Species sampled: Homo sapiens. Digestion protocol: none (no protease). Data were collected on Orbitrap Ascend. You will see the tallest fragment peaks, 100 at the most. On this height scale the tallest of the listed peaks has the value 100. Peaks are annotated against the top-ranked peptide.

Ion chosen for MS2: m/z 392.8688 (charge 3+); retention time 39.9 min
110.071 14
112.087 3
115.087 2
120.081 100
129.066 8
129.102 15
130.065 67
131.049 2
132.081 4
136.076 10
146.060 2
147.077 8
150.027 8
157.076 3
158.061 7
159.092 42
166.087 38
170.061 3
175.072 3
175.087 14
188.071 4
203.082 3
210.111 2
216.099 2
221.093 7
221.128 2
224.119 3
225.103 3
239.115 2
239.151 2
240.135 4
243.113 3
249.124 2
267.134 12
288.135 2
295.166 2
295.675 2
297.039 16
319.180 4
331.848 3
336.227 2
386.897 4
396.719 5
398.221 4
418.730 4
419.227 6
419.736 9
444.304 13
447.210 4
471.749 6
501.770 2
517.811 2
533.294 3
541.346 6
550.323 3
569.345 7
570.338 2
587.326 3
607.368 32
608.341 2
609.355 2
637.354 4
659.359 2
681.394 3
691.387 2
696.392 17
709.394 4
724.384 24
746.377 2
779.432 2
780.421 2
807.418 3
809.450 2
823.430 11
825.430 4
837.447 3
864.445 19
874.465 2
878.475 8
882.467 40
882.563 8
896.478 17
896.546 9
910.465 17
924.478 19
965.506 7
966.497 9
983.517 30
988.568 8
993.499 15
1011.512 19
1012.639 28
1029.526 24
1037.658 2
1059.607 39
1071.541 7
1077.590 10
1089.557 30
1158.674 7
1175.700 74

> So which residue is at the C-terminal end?
Phenylalanine, symbol F.

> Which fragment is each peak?
110.071 immonium H | 112.087 immonium R-NH3 | 120.081 immonium F | 147.077 a2 | 159.092 immonium W | 166.087 y1 | 175.072 b2 | 249.124 y2-H2O | 267.134 y2 | 501.770 y7++ | 550.323 QKRH internal | 587.326 b5 | 608.341 KRHW internal | 696.392 a6 | 724.384 b6 | 746.377 y5 | 874.465 y6 | 882.467 a7 | 910.465 b7 | 983.517 a8 | 993.499 b8-H2O | 1011.512 b8 | 1071.541 y8-H2O | 1089.557 y8

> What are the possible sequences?
- SSQKRHWTF, confident, 99%

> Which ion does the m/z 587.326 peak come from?
The ion at m/z 587.326 is b5, corresponding to the first 5 residues (SSQKR), charge 1+.

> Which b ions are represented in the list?
b2, b5, b6, b7 and b8.

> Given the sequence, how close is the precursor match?
Taking 392.8685 as the calculated m/z, the error equals +0.8 ppm.